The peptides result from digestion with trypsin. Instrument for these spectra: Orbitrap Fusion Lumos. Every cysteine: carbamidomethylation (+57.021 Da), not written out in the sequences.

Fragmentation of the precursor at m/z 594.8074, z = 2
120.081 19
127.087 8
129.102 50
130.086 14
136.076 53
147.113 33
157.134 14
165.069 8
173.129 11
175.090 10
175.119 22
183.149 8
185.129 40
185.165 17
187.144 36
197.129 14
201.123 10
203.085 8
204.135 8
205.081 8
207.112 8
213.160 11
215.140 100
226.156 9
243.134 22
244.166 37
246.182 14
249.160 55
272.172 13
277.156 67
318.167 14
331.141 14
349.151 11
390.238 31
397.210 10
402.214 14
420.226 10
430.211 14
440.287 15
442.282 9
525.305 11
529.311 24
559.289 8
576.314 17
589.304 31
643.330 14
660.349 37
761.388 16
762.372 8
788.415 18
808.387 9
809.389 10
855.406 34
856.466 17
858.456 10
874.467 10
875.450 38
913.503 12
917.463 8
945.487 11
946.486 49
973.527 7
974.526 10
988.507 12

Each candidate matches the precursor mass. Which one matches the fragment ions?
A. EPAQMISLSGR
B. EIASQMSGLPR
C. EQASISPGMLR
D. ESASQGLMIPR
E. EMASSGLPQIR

Answer: B
How many b and y ions match? 1 for A, 9 for B, 2 for C, 2 for D and 1 for E.

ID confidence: very strong, 99%
Marked peaks:
175.119: y_1
272.172: y_2
442.282: y_4
529.311: y_5
660.349: y_6
788.415: y_7
875.450: y_8
946.486: y_9
243.134: b_2
643.330: y_6-NH3
215.140: a_2